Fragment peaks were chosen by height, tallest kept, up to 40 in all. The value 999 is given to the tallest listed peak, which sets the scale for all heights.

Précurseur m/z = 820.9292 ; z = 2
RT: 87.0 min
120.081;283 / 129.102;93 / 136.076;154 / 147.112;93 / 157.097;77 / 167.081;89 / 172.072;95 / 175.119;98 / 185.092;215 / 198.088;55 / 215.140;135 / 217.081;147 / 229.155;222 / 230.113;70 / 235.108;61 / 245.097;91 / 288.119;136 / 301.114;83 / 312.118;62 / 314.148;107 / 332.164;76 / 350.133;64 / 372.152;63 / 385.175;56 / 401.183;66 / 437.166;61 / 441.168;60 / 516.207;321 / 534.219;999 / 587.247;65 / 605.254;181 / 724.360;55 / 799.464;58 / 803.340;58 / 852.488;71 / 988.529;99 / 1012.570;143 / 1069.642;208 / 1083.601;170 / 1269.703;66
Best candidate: (carb)-QEASVAGAVAAAHFIR 0.40; or none of these 0.60
Annotation: imm. F 120.081, b1 172.072, y1 175.119, b2 301.114, b3 372.152, y10 1012.570, y11 1083.601, y13 1269.703

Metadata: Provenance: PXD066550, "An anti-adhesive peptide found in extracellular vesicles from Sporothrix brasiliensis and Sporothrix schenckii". Sample species: Sporothrix sp. Digestion enzyme: trypsin. Run on Orbitrap Exploris 480, fragmented with HCD.